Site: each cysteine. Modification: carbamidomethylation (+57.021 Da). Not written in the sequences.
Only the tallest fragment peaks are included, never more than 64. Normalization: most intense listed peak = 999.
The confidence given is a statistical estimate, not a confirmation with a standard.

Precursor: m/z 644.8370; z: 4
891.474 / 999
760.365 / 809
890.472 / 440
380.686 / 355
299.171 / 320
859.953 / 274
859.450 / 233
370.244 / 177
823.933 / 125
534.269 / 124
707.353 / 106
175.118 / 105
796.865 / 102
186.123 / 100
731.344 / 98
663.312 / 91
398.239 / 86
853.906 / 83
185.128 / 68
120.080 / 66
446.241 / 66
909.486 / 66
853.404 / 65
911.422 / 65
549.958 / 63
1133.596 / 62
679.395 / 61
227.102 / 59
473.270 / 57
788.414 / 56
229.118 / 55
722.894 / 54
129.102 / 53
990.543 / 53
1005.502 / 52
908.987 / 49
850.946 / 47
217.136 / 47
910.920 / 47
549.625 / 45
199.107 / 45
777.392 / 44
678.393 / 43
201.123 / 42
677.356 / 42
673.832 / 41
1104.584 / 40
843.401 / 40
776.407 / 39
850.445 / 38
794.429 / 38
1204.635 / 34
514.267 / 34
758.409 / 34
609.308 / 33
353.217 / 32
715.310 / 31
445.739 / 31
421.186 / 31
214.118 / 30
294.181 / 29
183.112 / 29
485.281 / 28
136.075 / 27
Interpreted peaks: y6 = 760.365, y6^2 = 380.686, prec^3 = 859.450, b16^2 = 823.933, y4 = 534.269, y1 = 175.118, b2 = 186.123, y5 = 663.312, b18^2 isotope = 909.486, b16^3 isotope = 549.958, b11 = 1133.596, b15^2 = 788.414, b14^2 = 722.894, b10 = 1005.502, b18^2 = 908.987, b17-H2O^2 isotope = 850.946, b16^3 = 549.625, b17-H2O^2 = 850.445, internal PTLMA = 514.267, y3 = 421.186
Putative IDs:
1) KGSKGDTSMLKPTLMAAVPEIMDR (prob. 99%)
Elemental formula: C109H190N30O35S3
Precursor error: +0.7 ppm
Explained intensity: 38%
Organism: Homo sapiens
Neutral mass: 2575.319 Da
Stretches of unproven order: K1-G2, S3-L10, P12-L14, A17-V18, M22-D23

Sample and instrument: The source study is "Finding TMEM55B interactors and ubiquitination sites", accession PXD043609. Taxon: Homo sapiens. Conditions of this sample: strain: U2OS; material: cells; genotype: overexpression of TMEM55B-GFP; extract: GFP immunoprecipitation, gel bands. Cleaved with trypsin. Instrument: Orbitrap Fusion Lumos (fragmentation by HCD).